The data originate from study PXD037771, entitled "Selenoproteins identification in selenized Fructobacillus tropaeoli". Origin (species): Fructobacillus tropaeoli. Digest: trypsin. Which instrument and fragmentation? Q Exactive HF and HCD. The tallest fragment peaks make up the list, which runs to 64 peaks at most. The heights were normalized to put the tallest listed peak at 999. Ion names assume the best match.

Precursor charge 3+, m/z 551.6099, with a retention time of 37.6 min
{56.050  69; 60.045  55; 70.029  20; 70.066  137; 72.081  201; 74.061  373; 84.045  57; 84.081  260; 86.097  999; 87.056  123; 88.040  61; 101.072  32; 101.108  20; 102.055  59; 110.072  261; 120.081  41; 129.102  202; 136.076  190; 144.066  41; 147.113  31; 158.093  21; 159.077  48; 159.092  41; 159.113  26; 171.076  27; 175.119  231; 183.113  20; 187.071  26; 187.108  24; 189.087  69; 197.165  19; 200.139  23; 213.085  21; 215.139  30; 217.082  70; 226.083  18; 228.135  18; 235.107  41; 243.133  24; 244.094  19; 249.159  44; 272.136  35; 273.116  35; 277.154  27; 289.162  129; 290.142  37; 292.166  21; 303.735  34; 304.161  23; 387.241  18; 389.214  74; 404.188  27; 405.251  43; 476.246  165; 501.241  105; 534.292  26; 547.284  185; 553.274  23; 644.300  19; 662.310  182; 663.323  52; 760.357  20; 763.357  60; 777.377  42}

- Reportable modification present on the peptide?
  No, nothing to report.

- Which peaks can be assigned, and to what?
  Imm-S (60.045) | Imm-V (72.081) | Imm-T (74.061) | Imm-E-18 (84.045) | Imm-K-17 (84.081) | Imm-L/I (86.097) | Imm-N (87.056) | Imm-D (88.040) | a(1) (101.108) | Imm-E (102.055) | Imm-Y (136.076) | y(1)-17 (158.093) | internal AS (159.077) | internal SV-28 (159.113) | y(1) (175.119) | internal DA (187.071) | internal SV (187.108) | internal TD-28 (189.087) | internal NL-28 (200.139) | internal LT (215.139) | internal TD (217.082) | internal EN-18 (226.083) | internal NL (228.135) | internal IE (243.133) | internal EN (244.094) | internal YI-28 (249.159) | y(2)-18 (272.136) | internal YI (277.154) | b(2) (292.166) | b(3)-18 (387.241) | y(3) (389.214) | b(3) (405.251) | y(4) (476.246) | b(4) (534.292) | y(5) (547.284) | y(6)-18 (644.300) | y(6) (662.310) | b(6)-17 (760.357) | y(7) (763.357) | b(6) (777.377)

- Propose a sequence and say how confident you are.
  KYIEENLTDASVDR
Reliability: confident

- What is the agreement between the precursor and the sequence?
  The theoretical value, m/z 551.6091, yields a relative error of +1.5 ppm.